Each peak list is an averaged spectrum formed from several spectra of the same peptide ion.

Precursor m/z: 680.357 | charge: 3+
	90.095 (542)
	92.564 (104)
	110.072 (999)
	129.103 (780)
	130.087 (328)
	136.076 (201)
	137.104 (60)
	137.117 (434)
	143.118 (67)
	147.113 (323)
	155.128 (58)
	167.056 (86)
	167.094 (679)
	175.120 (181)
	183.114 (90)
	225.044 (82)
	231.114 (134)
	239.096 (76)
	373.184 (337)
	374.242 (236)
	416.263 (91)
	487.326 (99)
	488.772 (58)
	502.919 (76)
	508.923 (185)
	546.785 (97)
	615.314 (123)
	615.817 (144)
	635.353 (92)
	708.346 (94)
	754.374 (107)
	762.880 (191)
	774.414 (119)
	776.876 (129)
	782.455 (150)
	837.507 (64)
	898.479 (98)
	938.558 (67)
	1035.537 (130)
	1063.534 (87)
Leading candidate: RTDKVYYHH(cam)TGHIGGIK [likely]
Peak labels:
110.072	immonium H
129.103	y1-H2O
130.087	y1-NH3
136.076	immonium Y
147.113	y1
373.184	b3
374.242	y4
487.326	y5
488.772	y9++
708.346	b11++
776.876	b12++
782.455	y8
1035.537	a8
1063.534	b8

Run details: The sample material stems from Escherichia coli. Precursors were fragmented using HCD.